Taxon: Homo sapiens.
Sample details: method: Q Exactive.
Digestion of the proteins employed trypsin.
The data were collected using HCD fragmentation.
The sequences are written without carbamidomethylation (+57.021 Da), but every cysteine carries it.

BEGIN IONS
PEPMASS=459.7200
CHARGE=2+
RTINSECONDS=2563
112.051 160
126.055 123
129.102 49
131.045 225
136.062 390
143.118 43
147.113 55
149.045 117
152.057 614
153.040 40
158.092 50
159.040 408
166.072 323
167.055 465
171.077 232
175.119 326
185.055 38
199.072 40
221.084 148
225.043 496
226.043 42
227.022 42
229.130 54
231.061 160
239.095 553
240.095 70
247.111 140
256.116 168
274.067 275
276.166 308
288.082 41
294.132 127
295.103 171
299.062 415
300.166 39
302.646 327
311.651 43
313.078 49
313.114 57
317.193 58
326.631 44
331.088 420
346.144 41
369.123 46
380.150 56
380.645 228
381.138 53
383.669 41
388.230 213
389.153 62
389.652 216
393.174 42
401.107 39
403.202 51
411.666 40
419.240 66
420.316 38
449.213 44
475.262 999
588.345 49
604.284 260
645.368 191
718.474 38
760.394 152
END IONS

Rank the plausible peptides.
(carb)-DDGLSAAAR
Match probability: 99%

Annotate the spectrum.
475.26 = y5 | 331.09 = b3 | 159.04 = b1 | 175.12 = y1 | 274.07 = b2 | 131.05 = a1 | 388.23 = y4 | 645.37 = y7 | 760.39 = y8 | 317.19 = y3 | 229.13 = y2-NH3 | 158.09 = y1-NH3 | 313.08 = b3-H2O | 588.35 = y6 | 300.17 = y3-NH3